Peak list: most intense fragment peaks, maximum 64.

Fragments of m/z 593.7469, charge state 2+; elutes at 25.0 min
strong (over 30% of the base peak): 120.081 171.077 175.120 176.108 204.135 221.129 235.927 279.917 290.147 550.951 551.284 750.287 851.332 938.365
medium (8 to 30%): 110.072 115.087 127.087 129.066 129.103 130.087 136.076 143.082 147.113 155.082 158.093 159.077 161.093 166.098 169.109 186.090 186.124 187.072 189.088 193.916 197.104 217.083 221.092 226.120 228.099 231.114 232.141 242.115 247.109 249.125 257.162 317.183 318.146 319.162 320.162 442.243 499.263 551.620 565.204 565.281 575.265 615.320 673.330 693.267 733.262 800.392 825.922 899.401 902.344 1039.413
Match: FTSTGQC(+57.02)N(+0.98)DR
Confidence: 0.99
Precursor error: +6.1 ppm | Intensity explained: 49% | Backbone bonds with an ion: 8 of 9 | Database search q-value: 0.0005 | Protein match: Fibrillin-1 (FBN1, P35555) | Position in protein: 1841-1850 | Neutral mass: 1185.479 Da | Order taken from the database: C7-N8
Identified fragments: {"y1": 175.120, "y2": 290.147, "y4": 565.204, "y5": 693.267, "y6": 750.287, "y7": 851.332, "y8": 938.365, "y9": 1039.413, "b2": 249.125, "y1-NH3": 158.093, "y6-NH3": 733.262, "b2-H2O": 231.114, "b3-H2O": 318.146, "a2": 221.129, "int TG": 159.077, "int TS-CO": 161.093, "int TS-H2O": 171.077, "int GQ": 186.090, "int TS": 189.088, "F immonium": 120.081}

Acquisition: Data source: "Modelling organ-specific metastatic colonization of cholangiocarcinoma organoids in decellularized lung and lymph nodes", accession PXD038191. The sample was obtained from Homo sapiens. Conditions of this sample: material: decellularized lung tissue. The sample was digested using trypsin. Acquisition details: instrument Orbitrap Fusion Lumos, fragmentation HCD.